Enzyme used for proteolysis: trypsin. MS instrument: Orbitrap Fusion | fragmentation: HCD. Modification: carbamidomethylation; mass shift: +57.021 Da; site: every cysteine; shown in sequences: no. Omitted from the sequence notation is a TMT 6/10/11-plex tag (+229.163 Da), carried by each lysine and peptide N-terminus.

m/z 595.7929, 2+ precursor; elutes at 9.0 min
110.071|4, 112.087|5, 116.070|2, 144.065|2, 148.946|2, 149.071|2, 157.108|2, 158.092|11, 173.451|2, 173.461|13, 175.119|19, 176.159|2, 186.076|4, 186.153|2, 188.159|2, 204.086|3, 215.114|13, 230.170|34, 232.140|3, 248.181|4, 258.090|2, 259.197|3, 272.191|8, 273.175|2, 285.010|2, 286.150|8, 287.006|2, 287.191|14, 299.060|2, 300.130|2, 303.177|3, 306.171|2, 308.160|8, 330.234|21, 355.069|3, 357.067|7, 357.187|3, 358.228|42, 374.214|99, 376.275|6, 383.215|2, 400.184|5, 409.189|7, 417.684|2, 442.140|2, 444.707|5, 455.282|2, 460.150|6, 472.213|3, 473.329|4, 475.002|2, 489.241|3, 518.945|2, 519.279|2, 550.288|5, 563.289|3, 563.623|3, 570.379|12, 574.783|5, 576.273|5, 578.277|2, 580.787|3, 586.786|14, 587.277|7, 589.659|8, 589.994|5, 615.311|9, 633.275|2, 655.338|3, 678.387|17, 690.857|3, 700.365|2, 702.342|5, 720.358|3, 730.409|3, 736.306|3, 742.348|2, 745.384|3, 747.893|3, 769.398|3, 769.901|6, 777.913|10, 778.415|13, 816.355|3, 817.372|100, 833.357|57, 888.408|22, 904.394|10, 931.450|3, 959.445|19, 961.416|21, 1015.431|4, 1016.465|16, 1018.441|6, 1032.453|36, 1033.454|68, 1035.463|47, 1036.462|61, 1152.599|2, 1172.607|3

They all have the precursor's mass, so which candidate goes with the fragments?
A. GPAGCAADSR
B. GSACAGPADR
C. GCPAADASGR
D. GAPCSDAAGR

Which one? D, GAPCSDAAGR.

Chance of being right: 0.99
Marked peaks: 112.087 -> immonium R-NH3 | 157.108 -> y1-H2O | 158.092 -> y1-NH3 | 175.119 -> y1 | 215.114 -> y2-NH3 | 230.170 -> whole tag | 232.140 -> y2 | 258.090 -> int PC | 259.197 -> a1 | 286.150 -> y3-NH3 | 287.191 -> b1 | 303.177 -> y3 | 330.234 -> a2 | 357.187 -> y4-NH3 | 358.228 -> b2 | 374.214 -> y4 | 455.282 -> b3 | 460.150 -> int PCSD | 472.213 -> y5-NH3 | 489.241 -> y5 | 576.273 -> y6 | 586.786 -> precursor-H2O++ | 587.277 -> precursor-NH3++ | 615.311 -> b4 | 702.342 -> b5 | 736.306 -> y7 | 817.372 -> b6 | 833.357 -> y8 | 888.408 -> b7 | 904.394 -> y9 | 931.450 -> a8 | 959.445 -> b8 | 1016.465 -> b9